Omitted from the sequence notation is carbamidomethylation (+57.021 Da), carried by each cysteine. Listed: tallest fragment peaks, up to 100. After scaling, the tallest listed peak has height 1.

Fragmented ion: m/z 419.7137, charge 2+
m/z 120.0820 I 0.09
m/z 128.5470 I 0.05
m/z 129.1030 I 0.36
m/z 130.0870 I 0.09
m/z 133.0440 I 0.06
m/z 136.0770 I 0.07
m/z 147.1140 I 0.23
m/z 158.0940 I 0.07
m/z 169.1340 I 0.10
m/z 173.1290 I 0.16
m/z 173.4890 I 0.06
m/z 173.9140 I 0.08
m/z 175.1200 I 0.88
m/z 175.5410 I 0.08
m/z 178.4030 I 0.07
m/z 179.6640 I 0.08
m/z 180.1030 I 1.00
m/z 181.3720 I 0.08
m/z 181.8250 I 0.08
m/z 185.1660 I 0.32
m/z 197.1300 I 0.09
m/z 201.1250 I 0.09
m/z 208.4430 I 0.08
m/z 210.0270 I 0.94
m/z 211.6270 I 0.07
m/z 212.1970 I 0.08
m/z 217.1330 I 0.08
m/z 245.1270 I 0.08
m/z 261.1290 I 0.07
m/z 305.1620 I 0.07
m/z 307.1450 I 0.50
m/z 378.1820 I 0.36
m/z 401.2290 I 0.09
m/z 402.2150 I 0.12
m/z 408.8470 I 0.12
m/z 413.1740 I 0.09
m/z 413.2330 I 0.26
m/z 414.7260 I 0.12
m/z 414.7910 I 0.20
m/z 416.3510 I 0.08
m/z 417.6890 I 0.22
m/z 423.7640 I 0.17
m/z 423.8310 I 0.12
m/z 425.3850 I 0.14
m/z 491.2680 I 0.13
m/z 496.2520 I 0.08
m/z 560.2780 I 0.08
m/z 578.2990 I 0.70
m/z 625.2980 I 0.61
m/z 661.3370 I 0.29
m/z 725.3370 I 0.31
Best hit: LM[Oxidation]SLACK 99%
PTMs: oxidation on M2; Monoisotopic mass: 837.4088 Da; Precursor error: +4.8 ppm; Cleavages seen: 6 of 6; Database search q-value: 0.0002; Precursor neutral mass: 837.413 Da; Stretches of unproven order: none
Explained peaks: 129.1030 = y1-H2O, 130.0870 = y1-NH3, 133.0440 = imm(C(cam)), 147.1140 = y1, 197.1300 = b2-CH4SO, 261.1290 = b2, 307.1450 = y2, 378.1820 = y3, 491.2680 = y4, 578.2990 = y5, 661.3370 = y6-CH4SO, 725.3370 = y6

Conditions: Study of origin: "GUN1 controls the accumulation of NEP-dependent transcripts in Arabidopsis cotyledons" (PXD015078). Sample from Arabidopsis thaliana. Sample details: strain: Col-0; genotype: wild type; material: seedlings (cotyledons); treatment: lincomycin; time: 6 days after sowing; extract: soluble protein fraction. The proteins had been digested by trypsin. Data were collected on Q Exactive.